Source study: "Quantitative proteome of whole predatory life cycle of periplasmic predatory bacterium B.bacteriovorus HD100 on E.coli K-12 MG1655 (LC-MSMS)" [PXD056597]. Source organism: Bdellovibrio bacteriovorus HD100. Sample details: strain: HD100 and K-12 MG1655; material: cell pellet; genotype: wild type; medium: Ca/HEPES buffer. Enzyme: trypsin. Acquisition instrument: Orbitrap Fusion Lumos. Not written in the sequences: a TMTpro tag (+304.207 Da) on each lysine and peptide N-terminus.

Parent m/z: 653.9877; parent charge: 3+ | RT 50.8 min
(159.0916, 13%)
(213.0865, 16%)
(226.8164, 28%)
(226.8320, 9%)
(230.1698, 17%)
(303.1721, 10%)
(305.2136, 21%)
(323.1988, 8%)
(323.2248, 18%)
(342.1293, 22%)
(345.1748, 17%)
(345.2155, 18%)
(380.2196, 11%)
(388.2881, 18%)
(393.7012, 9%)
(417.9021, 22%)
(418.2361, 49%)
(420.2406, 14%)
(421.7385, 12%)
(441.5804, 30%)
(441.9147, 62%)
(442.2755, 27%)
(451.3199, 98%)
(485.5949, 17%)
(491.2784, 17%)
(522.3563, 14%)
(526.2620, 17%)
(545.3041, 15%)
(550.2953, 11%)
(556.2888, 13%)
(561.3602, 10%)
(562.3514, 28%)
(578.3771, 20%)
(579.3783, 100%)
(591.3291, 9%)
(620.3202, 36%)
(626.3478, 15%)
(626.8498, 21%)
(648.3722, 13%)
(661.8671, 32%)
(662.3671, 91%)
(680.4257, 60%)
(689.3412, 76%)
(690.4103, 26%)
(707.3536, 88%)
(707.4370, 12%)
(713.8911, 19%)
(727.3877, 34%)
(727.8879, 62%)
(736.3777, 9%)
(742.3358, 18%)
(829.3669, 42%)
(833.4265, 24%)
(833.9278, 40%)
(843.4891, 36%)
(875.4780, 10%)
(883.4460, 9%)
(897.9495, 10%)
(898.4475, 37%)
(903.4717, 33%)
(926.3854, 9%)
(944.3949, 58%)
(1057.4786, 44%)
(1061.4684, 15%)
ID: DAESPVLDSSETYSR, very high, 99%
Modified residues: only the fixed ones
Elemental formula: C76[13C]7H131N19[15N]2O33
Calculated monoisotopic mass: 1958.9394 Da
Precursor error: +1.0 ppm
Share of listed intensity explained: 27%
Backbone bonds with an ion: 9 of 14
Protein match: Outer membrane receptor for transport of vitamin B12, E colicins, and bacteriophage BF23 (btuB, Q6MHH3)
Residues: 190-204
Organism: Bdellovibrio bacteriovorus
Observed mass: 1958.941 Da
Assigned peaks: whole tag = 305.2136, b1 = 420.2406, b2 = 491.2784, y4 = 526.2620, b3 = 620.3202, b4-H2O = 689.3412, b4 = 707.3536, y6 = 742.3358, y7 = 829.3669, a6 = 875.4780, b6 = 903.4717, y8-H2O = 926.3854, y8 = 944.3949, y9 = 1057.4786